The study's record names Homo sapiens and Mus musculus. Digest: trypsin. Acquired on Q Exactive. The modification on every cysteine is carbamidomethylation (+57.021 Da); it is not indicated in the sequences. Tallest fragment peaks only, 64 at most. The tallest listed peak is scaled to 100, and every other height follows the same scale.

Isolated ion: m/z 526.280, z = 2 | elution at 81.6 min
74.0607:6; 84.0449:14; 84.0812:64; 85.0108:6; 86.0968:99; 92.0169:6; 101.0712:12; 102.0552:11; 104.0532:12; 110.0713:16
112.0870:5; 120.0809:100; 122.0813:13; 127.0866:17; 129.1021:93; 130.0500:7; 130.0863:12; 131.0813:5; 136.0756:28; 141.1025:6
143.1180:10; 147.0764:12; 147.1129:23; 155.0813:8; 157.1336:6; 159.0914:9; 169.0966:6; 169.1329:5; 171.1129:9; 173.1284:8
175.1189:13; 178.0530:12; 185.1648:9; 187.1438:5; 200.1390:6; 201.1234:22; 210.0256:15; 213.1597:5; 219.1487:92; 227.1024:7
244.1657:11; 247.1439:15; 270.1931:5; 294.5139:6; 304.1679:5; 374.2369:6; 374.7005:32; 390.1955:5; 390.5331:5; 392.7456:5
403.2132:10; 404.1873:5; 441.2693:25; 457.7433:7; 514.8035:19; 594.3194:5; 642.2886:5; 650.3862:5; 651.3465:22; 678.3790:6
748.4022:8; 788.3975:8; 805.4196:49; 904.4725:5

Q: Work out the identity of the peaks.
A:
147.11 → y1 +K
374.24 → y3 +NL
594.32 → y5 +GY
651.35 → y6 +G
748.40 → y7 +P
374.70 → y7++
805.42 → y8 +G
403.21 → y8++
904.47 → y9 +V
247.14 → b2 +FV
304.17 → b3 +G
129.10 → y1-H2O
130.09 → y1-NH3
788.40 → y8-NH3
219.15 → a2
127.09 → internal GP-CO
155.08 → internal GP
84.08 → imm(K-NH3)
86.10 → imm(L/I)
120.08 → imm(F)
136.08 → imm(Y)

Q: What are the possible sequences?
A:
#1 FVGPGGYNLK (99%)

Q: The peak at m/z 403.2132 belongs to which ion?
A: Ion: y8++. m/z: 403.2132. Corresponds to the last 8 residues (GPGGYNLK), charge 2+.

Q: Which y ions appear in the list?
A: y1, y3, y5, y6, y7, y8 and y9.

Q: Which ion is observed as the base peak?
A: m/z 120.0809 = imm(F); the immonium ion of phenylalanine.

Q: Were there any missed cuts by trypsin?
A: None.